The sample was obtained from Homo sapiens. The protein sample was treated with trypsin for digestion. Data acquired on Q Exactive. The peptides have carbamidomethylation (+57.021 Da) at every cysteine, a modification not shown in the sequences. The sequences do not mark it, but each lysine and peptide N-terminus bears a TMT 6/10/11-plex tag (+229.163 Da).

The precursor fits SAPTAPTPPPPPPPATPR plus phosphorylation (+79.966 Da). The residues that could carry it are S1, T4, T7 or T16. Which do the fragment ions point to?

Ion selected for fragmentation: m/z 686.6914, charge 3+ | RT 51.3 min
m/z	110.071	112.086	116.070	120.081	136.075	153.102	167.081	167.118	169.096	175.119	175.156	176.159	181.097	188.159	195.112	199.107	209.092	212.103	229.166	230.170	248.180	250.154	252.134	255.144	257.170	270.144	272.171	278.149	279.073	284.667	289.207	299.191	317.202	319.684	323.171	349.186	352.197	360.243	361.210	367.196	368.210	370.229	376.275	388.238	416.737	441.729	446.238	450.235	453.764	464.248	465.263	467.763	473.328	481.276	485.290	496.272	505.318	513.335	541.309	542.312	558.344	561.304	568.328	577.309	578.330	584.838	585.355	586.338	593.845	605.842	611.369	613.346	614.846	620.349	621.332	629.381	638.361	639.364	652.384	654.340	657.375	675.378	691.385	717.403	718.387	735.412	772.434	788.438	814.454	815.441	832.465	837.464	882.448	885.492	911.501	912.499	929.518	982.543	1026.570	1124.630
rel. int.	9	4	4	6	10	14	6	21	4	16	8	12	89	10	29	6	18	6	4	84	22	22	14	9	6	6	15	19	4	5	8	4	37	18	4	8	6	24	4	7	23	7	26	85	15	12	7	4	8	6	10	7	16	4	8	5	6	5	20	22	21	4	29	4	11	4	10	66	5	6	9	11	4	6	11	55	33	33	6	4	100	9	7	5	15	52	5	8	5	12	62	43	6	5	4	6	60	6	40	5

The answer is T7, corresponding to SAPTAPT(+79.97)PPPPPPPATPR. The modification must be on T7, not on T4, to fit b4 at 586.338 and b5 at 657.375. It is T7, and not S1, that fits b2 at 388.238, b4 at 586.338 and b5 at 657.375. The evidence from y7 at 735.412, y8 at 832.465 and y9 at 929.518 fits T7 and not T16.

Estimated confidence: 0.99
Assigned peaks: [(112.086, "Imm-R-17"), (167.118, "int. PP-28"), (169.096, "int. AP"), (175.119, "y1"), (181.097, "int. PT-18"), (195.112, "int. PP"), (199.107, "int. PT"), (230.170, "whole tag"), (252.134, "int. APT-18"), (255.144, "y2-17"), (270.144, "int. APT"), (272.171, "y2"), (279.073, "int. PT(+79.97)"), (289.207, "a1"), (317.202, "b1"), (319.684, "y6^2"), (360.243, "a2"), (367.196, "int. PTAP"), (368.210, "y7^2"), (370.229, "b2-18"), (388.238, "b2"), (416.737, "y8^2"), (464.248, "int. PPPAT"), (465.263, "y9^2"), (485.290, "b3"), (541.309, "y5"), (558.344, "a4"), (561.304, "int. PPPPAT"), (568.328, "b4-18"), (586.338, "b4"), (620.349, "y6-18"), (621.332, "y6-17"), (629.381, "a5"), (638.361, "y6"), (639.364, "b5-18"), (657.375, "b5"), (717.403, "y7-18"), (718.387, "y7-17"), (735.412, "y7"), (814.454, "y8-18"), (815.441, "y8-17"), (832.465, "y8"), (837.464, "b7-98"), (911.501, "y9-18"), (912.499, "y9-17"), (929.518, "y9"), (1026.570, "y10")]